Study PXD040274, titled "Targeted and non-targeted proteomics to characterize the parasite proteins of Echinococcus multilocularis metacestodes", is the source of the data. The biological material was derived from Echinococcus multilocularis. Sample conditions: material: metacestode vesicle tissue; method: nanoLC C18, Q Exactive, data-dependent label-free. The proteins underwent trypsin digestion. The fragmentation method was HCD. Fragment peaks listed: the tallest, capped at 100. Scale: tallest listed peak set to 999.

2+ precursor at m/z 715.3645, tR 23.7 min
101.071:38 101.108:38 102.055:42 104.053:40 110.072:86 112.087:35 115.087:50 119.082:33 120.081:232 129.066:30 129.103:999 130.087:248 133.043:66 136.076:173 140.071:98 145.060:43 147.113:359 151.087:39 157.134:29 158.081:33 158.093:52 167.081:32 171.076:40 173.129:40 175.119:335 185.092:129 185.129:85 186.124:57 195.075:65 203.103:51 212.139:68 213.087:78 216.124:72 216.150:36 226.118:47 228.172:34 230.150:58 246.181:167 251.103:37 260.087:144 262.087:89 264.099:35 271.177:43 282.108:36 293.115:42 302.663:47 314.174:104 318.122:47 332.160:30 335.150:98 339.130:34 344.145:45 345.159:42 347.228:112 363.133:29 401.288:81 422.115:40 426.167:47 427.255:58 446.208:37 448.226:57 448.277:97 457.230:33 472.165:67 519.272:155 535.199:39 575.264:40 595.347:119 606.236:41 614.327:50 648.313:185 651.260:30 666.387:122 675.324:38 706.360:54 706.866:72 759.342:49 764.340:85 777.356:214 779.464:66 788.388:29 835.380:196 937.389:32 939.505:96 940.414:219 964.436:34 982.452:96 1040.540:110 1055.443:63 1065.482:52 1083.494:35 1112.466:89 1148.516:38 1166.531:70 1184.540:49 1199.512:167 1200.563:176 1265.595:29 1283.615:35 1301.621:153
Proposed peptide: KTC(cam)TC(cam)LAFTTVK (prob. 99%)
PTMs: carbamidomethylation on C3 and carbamidomethylation on C5; Calculated monoisotopic mass: 1428.7105 Da; Mass error: +2.8 ppm; Cleavages seen: 11 of 11; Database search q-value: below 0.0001; Organism: Echinococcus multilocularis; Precursor neutral mass: 1428.714 Da; Residues the ladder does not order: none
Annotation:
ion	m/z
a1	101.108
immonium F	120.081
y1-H2O	129.103
y1-NH3	130.087
immonium C(cam)	133.043
y1	147.113
b2-H2O	212.139
y2-H2O	228.172
b2	230.150
y2	246.181
internal-C(cam)LA	345.159
y3	347.228
internal-TC(cam)T	363.133
internal-C(cam)TC(cam)	422.115
internal-TC(cam)LA	446.208
y4	448.277
internal-C(cam)TC(cam)L	535.199
y5	595.347
b5	651.260
y6	666.387
precursor-H2O^2	706.360
precursor-H2O^2 iso1	706.866
b6	764.340
y7	779.464
b7	835.380
y8	939.505
b8-H2O	964.436
b8	982.452
y9	1040.540
b9-H2O	1065.482
b9	1083.494
b10-H2O	1166.531
b10	1184.540
y10	1200.563
b11-H2O	1265.595
b11	1283.615
y11	1301.621
Looks chimeric with: ETSGDYEEALC(cam)R, 2+, precursor 715.30. Ions: y1 175.119, y2 335.150, y4 519.272, y5 648.313, y6 777.356, y7 940.414, y8 1055.443, y9 1112.466